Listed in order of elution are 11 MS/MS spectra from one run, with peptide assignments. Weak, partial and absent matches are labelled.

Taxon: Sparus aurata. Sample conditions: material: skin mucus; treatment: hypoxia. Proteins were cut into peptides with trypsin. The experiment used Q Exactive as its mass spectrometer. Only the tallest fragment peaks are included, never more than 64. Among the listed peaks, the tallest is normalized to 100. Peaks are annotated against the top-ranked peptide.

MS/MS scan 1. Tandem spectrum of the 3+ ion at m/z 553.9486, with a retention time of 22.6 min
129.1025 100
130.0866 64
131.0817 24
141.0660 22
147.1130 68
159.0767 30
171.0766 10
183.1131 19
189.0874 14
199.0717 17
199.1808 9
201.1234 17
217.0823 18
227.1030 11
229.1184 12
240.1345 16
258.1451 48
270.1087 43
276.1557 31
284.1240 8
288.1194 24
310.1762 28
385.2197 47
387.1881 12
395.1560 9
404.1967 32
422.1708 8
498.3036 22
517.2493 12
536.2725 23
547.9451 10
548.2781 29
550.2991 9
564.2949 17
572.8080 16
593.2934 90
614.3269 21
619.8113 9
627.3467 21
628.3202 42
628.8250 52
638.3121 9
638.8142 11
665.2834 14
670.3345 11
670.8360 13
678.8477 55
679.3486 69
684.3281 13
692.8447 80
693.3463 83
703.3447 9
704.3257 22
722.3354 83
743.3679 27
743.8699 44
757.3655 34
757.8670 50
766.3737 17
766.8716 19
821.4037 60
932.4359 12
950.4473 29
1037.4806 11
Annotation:
147.1130 → y1 +K
276.1557 → y2 +E
517.2493 → y9^2
638.3121 → y11^2 +LE
385.2197 → b3 +RLD
498.3036 → b4 +L
627.3467 → b5 +E
564.2949 → b10^2
628.3202 → b11^2 +Q
692.8447 → b12^2 +E
757.3655 → b13^2 +E
129.1025 → y1-H2O
130.0866 → y1-NH3
258.1451 → y2-H2O
387.1881 → y3-H2O
743.3679 → y13-H2O^2
619.8113 → b11-NH3^2
684.3281 → b12-NH3^2
547.9451 → precursor-H2O^3
548.2781 → precursor-NH3^3
628.8250 → b11^2 13C
638.8142 → y11^2 13C
693.3463 → b12^2 13C
743.8699 → y13-H2O^2 13C
757.8670 → b13^2 13C
Proposed sequence: RLDLEGERSAQEEK
Est. probability: 99%
Likely co-fragmented peptide: ASEVEGPEYK/2 at m/z 554.76, with b2 159.0767, b3 288.1194, y2 310.1762, y4 536.2725, y5 593.2934, y6 722.3354, y7 821.4037, y8 950.4473, y9 1037.4806

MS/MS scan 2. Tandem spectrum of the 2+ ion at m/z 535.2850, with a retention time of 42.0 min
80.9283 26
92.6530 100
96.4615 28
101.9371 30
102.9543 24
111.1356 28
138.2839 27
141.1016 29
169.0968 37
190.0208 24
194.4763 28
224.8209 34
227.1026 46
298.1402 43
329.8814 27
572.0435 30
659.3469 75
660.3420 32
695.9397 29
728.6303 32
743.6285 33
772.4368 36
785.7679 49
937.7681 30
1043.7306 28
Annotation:
659.3469 → y7
772.4368 → y8 +I
169.0968 → b2 +AP
298.1402 → b3 +E
141.1016 → a2
Proposed sequence: APEIGGEALGR
Est. probability: 90%

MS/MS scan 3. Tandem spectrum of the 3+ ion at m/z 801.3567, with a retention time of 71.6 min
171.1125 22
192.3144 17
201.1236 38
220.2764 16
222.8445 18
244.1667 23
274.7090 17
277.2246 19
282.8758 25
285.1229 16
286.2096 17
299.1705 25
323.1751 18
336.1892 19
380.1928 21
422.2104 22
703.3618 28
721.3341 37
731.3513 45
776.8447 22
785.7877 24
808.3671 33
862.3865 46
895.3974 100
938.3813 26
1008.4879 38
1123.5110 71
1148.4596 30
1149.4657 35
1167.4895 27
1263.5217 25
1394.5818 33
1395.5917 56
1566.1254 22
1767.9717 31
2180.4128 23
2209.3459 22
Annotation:
721.3341 → y7
808.3671 → y8 +S
895.3974 → y9 +S
1008.4879 → y10 +I
1123.5110 → y11 +D
731.3513 → b7
862.3865 → b8 +M
1394.5818 → b13
201.1236 → y2-NH3
1148.4596 → b11-H2O
1149.4657 → b11-H2O 13C
Proposed sequence: ALDRGSMMGC[Carbamidomethyl]SIDISSSAESEAK
Est. probability: 90%

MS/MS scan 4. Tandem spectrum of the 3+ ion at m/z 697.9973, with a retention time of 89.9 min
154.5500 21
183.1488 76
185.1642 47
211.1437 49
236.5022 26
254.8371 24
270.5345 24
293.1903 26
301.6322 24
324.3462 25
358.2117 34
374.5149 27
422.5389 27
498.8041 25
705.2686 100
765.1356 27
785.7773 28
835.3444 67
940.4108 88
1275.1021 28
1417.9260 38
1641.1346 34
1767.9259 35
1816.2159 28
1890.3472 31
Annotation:
705.2686 → y10^2
835.3444 → y12^2 +FL
940.4108 → y14^2 +PL
185.1642 → a2
358.2117 → int PLF
Proposed sequence: VIPLFLPQC[Carbamidomethyl]EEC[Carbamidomethyl]DRC[Carbamidomethyl]R
Est. probability: 60%
Other candidates: something unlisted, probability 40%

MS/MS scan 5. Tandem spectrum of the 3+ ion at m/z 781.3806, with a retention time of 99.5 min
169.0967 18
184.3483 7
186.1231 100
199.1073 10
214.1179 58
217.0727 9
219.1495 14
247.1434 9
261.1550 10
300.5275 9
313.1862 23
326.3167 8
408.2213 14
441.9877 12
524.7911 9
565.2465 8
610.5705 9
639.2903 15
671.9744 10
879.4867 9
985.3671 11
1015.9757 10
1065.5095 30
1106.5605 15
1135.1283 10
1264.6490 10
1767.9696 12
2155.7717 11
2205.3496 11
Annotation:
261.1550 → y2 +NK
408.2213 → y3 +F
639.2903 → y5 +C[Carbamidomethyl]A
214.1179 → b2 +NV
313.1862 → b3 +V
186.1231 → a2
219.1495 → int VF-CO
247.1434 → int VF
Proposed sequence: NVVFVDLGHSGYQTSVC[Carbamidomethyl]AFNK
Est. probability: 90%

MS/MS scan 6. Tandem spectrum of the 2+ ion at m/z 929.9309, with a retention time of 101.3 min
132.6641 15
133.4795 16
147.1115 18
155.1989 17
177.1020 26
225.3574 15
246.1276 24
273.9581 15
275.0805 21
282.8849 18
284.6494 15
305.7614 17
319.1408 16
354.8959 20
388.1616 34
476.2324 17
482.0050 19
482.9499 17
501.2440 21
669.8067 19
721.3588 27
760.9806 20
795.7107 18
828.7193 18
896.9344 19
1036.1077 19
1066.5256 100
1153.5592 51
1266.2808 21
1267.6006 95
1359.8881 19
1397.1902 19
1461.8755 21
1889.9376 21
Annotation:
721.3588 → y6
1066.5256 → y9 +PTF
1153.5592 → y10 +S
1267.6006 → y11 +N
319.1408 → b3 +GFN
476.2324 → y8-H2O^2
177.1020 → a2
388.1616 → int NC[Carbamidomethyl]I
Proposed sequence: GFNC[Carbamidomethyl]INSPTFAEQFAR
Est. probability: 90%

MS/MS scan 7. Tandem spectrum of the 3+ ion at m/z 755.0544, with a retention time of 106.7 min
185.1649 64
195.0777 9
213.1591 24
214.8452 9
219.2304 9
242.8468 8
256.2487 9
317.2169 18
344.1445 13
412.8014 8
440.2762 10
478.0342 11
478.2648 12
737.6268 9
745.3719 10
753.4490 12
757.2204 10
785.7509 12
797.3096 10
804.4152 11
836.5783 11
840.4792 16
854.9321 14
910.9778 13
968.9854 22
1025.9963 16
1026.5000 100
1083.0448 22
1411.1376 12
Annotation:
317.2169 → y3 +GLK
910.9778 → y16^2
1025.9963 → y18^2 +DD
213.1591 → b2 +VL
185.1649 → a2
344.1445 → int LDD
Proposed sequence: VLDDLTTTRSDLEMQVEGLK
Est. probability: 60%
Other candidates: something unlisted, probability 40%

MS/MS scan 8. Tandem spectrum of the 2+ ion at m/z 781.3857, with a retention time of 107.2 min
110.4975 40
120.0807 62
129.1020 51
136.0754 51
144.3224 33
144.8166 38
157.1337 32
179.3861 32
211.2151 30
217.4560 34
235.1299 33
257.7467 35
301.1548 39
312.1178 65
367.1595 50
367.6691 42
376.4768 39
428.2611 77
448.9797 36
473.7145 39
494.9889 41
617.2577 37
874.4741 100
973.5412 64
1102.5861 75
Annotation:
428.2611 → y4
874.4741 → y8
973.5412 → y9 +V
1102.5861 → y10 +E
312.1178 → b3-NH3
301.1548 → a3
120.0807 → immonium F
Proposed sequence: QAEMEVGELFGPVR
Est. probability: 90%

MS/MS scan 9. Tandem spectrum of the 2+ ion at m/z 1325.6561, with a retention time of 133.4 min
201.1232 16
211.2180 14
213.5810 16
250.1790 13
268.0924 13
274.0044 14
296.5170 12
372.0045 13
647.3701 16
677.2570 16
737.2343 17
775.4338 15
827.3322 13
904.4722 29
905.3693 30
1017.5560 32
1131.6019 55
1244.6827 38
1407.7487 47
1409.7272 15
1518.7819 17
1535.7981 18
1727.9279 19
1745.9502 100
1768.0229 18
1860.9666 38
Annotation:
647.3701 → y6
775.4338 → y7 +Q
904.4722 → y8 +E
1017.5560 → y9 +I
1131.6019 → y10 +N
1244.6827 → y11 +L
1407.7487 → y12 +Y
1535.7981 → y13 +Q
1745.9502 → y15 +PL
1860.9666 → y16 +D
677.2570 → b6
905.3693 → b8 +LD
1518.7819 → y13-NH3
1727.9279 → y15-H2O
201.1232 → a2
Proposed sequence: VESNC[Carbamidomethyl]SLDPLQYLNIEQTQATVK
Est. probability: 99%

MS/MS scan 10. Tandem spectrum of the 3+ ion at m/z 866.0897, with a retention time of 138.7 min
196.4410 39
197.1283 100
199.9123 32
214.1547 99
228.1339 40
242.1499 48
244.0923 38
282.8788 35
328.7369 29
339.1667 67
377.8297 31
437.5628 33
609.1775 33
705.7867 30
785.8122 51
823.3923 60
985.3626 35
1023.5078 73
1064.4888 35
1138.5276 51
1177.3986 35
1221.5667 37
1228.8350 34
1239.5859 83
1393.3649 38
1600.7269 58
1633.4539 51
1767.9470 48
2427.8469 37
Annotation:
823.3923 → y6
1023.5078 → y8 +SI
1138.5276 → y9 +D
1239.5859 → y10 +T
1064.4888 → y18^2
242.1499 → b2 +QI
1221.5667 → y10-H2O
339.1667 → b3-NH3
214.1547 → a2
228.1339 → int IN
244.0923 → int NE
Proposed sequence: QINLNETLASC[Carbamidomethyl]LTDSIDEEFRK
Est. probability: 90%

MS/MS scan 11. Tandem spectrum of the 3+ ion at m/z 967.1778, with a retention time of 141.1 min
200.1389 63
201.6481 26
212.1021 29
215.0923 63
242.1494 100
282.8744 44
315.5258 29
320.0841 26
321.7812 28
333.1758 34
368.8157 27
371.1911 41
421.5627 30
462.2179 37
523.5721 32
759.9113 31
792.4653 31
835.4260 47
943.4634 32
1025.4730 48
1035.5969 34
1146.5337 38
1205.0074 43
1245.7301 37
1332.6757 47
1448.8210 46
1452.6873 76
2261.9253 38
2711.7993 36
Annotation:
333.1758 → y3 +GEK
462.2179 → y4 +E
835.4260 → y7 +M[Oxidation]LI
1452.6873 → y12
242.1494 → b2 +LQ
371.1911 → b3 +E
1035.5969 → b9
1245.7301 → b11 +PL
Proposed sequence: LQEIALRPNPLTTPEYIDM[Oxidation]LIEGEK
Est. probability: 90%